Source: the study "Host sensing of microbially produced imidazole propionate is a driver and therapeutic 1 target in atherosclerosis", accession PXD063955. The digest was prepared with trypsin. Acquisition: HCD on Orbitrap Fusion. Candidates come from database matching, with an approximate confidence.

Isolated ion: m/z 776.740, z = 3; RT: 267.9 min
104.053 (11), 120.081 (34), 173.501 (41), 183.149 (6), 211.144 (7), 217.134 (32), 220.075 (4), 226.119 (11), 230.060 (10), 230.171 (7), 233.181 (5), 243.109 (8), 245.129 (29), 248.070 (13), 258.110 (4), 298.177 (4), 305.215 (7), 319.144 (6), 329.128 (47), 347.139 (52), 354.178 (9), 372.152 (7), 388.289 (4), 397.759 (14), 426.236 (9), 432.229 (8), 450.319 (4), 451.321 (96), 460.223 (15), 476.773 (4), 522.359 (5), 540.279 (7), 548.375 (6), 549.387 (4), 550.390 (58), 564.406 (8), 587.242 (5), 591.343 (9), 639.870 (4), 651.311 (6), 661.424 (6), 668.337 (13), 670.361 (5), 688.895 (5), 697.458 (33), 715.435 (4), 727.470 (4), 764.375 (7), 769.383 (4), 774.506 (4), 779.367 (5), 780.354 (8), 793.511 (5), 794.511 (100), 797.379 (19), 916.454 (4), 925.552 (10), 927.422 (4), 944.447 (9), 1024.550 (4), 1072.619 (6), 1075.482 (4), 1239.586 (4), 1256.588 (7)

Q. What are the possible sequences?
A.
- C(cam)SVLPLSQNQEFMPFVK(tmtpro), probability 0.99

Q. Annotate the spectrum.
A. 104.053 imm M; 120.081 imm F; 183.149 int. LP-CO; 211.144 int. LP; 217.134 int. PF-CO; 220.075 a2; 230.060 b2-H2O; 243.109 int. QN; 245.129 int. PF; 248.070 b2; 258.110 int. QE; 298.177 int. PLS; 305.215 cleaved tag; 319.144 a3; 329.128 b3-H2O; 347.139 b3; 372.152 int. NQE; 397.759 y4++; 426.236 int. PLSQ; 432.229 a4; 451.321 y1; 460.223 b4; 540.279 int. PLSQN; 550.390 y2; 668.337 int. PLSQNQ; 670.361 b6; 697.458 y3; 794.511 y4; 925.552 y5; 1072.619 y6; 1256.588 b11

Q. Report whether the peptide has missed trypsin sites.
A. None were missed.

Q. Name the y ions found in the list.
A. y1, y2, y3, y4, y5 and y6.